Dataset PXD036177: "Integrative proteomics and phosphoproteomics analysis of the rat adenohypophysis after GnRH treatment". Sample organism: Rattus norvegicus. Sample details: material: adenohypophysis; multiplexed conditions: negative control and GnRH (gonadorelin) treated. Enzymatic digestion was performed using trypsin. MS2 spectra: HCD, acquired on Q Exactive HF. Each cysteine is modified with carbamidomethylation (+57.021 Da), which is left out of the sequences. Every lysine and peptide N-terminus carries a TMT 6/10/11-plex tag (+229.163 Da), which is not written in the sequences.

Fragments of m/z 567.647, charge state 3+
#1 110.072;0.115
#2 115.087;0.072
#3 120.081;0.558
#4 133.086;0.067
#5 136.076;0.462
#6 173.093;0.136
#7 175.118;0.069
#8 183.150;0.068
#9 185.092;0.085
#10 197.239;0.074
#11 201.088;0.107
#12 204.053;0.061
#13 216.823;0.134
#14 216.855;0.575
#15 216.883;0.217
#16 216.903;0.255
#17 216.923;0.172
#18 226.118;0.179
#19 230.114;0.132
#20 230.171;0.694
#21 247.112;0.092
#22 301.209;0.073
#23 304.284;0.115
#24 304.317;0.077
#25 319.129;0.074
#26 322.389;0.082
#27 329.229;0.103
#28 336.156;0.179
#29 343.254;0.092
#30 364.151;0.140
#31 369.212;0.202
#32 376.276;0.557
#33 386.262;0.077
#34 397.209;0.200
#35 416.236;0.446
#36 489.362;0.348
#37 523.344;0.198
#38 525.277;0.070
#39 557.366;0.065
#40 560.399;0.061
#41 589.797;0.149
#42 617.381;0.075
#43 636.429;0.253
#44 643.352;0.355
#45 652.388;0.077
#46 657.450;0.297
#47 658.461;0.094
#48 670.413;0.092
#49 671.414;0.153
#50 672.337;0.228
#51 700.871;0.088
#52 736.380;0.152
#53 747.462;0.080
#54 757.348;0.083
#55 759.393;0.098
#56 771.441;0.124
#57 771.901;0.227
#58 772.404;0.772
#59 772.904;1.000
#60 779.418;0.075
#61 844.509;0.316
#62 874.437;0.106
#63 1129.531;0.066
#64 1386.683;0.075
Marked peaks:
230.17: whole tag
120.08: F immonium
376.28: y1
416.24: b2
643.35: y9(2+)
523.34: y2
874.44: y5
700.87: y10(2+)
652.39: y3
301.21: b1
ID: ADIANLAEEFK, carrying a sodium ion in place of a proton (+21.982 Da) at an undetermined site [0.90]
Measured neutral mass: 1699.919 Da